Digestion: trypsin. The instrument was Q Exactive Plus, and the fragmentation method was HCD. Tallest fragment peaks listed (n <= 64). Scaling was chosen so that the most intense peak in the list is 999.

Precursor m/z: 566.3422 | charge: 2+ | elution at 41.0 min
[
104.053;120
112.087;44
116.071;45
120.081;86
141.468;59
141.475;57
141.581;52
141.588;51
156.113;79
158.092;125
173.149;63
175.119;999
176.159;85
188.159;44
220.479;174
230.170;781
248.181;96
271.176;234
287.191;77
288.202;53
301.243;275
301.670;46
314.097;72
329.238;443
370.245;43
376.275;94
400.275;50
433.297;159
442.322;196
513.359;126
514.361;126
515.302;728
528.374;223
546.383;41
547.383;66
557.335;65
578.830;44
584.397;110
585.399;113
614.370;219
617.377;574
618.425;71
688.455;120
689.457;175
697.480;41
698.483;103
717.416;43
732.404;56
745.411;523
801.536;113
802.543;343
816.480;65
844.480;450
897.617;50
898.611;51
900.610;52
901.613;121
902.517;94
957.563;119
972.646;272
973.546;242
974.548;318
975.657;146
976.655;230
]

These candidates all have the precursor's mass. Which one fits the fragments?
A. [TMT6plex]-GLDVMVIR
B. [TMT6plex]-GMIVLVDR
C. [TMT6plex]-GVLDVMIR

A: [TMT6plex]-GLDVMVIR. Matched b and y ions: 11 for A, 3 for B and 6 for C.

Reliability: very high
Annotation: 175.119 y1; 230.170 cleaved tag; 515.302 b3; 617.377 y5; 745.411 b5; 844.480 b6; 271.176 y2-17; 614.370 b4; 158.092 y1-17; 104.053 immonium M; 957.563 b7; 287.191 b1; 557.335 prec-18^2+; 816.480 a6; 732.404 y6; 288.202 y2; 400.275 b2; 112.087 immonium R-17; 370.245 y3-17; 717.416 a5